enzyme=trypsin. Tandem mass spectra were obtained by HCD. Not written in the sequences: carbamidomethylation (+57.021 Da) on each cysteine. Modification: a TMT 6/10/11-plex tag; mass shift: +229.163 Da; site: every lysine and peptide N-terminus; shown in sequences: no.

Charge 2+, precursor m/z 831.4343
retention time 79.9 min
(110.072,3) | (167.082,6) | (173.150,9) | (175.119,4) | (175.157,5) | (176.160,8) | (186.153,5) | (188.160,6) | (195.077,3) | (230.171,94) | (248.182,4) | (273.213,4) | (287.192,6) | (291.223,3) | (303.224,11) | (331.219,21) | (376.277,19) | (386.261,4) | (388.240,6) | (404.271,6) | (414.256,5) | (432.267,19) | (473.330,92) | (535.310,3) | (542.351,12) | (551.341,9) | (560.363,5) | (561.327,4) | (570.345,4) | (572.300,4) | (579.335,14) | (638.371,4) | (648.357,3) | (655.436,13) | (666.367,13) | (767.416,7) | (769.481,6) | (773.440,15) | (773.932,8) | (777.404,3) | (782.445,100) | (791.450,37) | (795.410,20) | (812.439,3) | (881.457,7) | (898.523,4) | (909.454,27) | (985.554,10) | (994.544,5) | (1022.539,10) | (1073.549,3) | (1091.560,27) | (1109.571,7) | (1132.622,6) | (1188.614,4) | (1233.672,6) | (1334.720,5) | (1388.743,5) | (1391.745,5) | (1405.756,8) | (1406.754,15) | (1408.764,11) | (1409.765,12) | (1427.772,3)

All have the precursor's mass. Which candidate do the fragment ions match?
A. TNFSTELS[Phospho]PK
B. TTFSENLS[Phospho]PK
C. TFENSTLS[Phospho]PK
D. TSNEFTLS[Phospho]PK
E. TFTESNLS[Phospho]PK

B, sequence TTFSENLS[Phospho]PK. Tally of matched b and y ions: 5 for A, 9 for B, 5 for C, 5 for D and 7 for E.

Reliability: high
Peak identities:
- cleaved tag, 230.171
- a1, 303.224
- b1, 331.219
- y1, 376.277
- a2, 404.271
- b2-H2O, 414.256
- b2, 432.267
- y2, 473.330
- y3-H3PO4, 542.351
- a3, 551.341
- b3-H2O, 561.327
- b3, 579.335
- a4, 638.371
- b4-H2O, 648.357
- y4-H3PO4, 655.436
- b4, 666.367
- a5, 767.416
- y5-H3PO4, 769.481
- b5-H2O, 777.404
- parent-H3PO4 2+, 782.445
- b5, 795.410
- a6, 881.457
- y6-H3PO4, 898.523
- b6, 909.454
- y7-H3PO4, 985.554
- a7, 994.544
- b7, 1022.539
- b8-H3PO4, 1091.560
- y8-H3PO4, 1132.622
- b9-H3PO4, 1188.614
- y9-H3PO4, 1233.672